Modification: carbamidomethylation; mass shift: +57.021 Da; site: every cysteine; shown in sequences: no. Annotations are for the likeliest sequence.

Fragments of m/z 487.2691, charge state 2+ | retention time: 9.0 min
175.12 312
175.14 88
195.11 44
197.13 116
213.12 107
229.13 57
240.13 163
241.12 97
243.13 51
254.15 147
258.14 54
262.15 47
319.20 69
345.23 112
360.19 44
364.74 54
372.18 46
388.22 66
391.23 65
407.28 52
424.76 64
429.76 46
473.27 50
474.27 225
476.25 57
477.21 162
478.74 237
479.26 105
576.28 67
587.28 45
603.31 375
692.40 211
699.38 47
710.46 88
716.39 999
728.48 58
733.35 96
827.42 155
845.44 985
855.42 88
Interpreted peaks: y1 = 175.12, y3 = 345.23, y4 = 474.27, y5 = 603.31, y6 = 716.39, y7 = 845.44, b2 = 258.14, y2-NH3 = 229.13, y7-H2O = 827.42, b2-H2O = 240.13, b2-NH3 = 241.12, int. EL = 243.13, int. ELE = 372.18
Candidate: KELEEVAR
Estimated probability: 99%
Other contenders: none close
PTMs: none; Chemical formula: C41H72N12O15; Mass error: -0.4 ppm; Explained intensity: 61%; Bonds covered: 6 of 7; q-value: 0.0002; Precursor neutral mass: 972.524 Da; Residues whose order the peaks leave open: V6-A7

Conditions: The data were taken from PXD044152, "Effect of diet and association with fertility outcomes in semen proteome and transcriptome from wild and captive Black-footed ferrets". In terms of species, the sample is from Mustela nigripes. Sample conditions: material: semen (pooled by diet group); method: C18 nanoLC 60 min, Orbitrap Exploris 480, data-dependent acquisition. Cleavage enzyme: trypsin.